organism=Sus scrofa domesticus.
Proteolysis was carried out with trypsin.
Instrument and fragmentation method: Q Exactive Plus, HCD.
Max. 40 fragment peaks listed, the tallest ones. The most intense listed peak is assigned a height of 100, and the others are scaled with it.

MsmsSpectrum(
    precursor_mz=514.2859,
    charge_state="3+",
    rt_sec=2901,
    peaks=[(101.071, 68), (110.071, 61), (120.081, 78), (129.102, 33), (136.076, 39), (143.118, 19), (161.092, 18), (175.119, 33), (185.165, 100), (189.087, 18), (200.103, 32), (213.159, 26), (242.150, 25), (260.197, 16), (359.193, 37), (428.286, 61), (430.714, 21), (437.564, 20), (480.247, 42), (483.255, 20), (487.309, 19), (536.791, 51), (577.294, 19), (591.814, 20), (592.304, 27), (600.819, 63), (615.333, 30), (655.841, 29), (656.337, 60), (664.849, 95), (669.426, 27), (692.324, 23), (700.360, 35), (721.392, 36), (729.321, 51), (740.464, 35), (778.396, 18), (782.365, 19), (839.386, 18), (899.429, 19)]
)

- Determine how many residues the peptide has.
  It has 13 residues.

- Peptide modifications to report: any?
  No.

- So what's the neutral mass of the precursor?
  1539.836 Da. Working: subtract the proton mass 1.00728 from the m/z, then multiply by 3.

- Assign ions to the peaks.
  imm(Q) 101.071; y1 175.119; a2 185.165; b2 213.159; int. LQ 242.150; y7²⁺ 430.714; y8²⁺ 480.247; y4 487.309; y9²⁺ 536.791; y10-H2O²⁺ 591.814; y10-NH3²⁺ 592.304; y10²⁺ 600.819; y11-H2O²⁺ 655.841; y11-NH3²⁺ 656.337; y11²⁺ 664.849; y12²⁺ 721.392

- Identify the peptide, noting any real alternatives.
    VLQQLVEEDRVGR | firm

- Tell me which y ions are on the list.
  y1, y4, y7, y8, y9, y10, y11 and y12.

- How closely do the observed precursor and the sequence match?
  Calculation gives m/z 514.2862, hence an error of -0.7 ppm.

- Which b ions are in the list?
  b2.

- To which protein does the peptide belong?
  Proline rich transmembrane protein 2 (PRRT2, A0A8D1Y0Y9), residues 228 to 240 (other genes whose proteins hold it: 2).